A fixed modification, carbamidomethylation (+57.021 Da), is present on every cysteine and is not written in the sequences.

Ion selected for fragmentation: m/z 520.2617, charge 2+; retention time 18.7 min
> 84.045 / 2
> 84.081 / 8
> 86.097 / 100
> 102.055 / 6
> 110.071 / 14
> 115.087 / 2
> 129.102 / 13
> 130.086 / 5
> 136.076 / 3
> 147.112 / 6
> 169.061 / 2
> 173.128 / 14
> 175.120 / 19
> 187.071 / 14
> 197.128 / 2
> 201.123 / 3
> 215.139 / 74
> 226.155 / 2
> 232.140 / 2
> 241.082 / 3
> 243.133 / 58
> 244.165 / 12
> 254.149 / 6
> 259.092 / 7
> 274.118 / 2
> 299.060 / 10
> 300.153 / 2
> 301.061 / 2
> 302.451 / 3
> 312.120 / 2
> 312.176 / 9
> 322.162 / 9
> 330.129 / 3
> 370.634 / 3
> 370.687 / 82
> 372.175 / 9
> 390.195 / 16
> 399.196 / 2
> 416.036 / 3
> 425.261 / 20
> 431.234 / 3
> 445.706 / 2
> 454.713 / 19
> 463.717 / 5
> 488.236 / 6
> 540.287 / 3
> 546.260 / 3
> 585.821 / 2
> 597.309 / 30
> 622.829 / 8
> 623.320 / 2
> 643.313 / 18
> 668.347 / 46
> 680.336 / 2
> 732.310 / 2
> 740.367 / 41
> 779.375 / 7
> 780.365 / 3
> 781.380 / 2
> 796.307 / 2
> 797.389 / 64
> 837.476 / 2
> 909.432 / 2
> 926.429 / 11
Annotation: [(175.120, "y1"), (312.176, "y2"), (425.261, "y3"), (540.287, "y4"), (597.309, "y5"), (668.347, "y6"), (797.389, "y7"), (399.196, "y7 2+"), (926.429, "y8"), (463.717, "y8 2+"), (243.133, "b2"), (372.175, "b3"), (779.375, "y7-H2O"), (780.365, "y7-NH3"), (390.195, "y7-H2O 2+"), (454.713, "y8-H2O 2+"), (215.139, "a2"), (241.082, "internal EE-H2O"), (259.092, "internal EE"), (312.120, "internal EEA-H2O"), (330.129, "internal EEA"), (84.045, "E-H2O immonium"), (86.097, "L/I immonium"), (102.055, "E immonium"), (110.071, "H immonium")]
Peptide: LEEAGDLHR
Assignment confidence: firm, 99%
Calculated monoisotopic mass: 1038.5094 Da
Cleavages seen: 8 of 8
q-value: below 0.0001
Apparently also in the isolation window: EGIPPDQQR, charge 2, m/z 520.26; its peaks: b2 187.071, b3 300.153, y3 431.234, y4 546.260, y5 643.313, y6 740.367

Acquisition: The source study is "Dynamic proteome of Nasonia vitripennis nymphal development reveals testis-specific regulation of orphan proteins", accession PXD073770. The biological source of the sample is Nasonia vitripennis. The digest was prepared with trypsin. MS used: Q Exactive HF.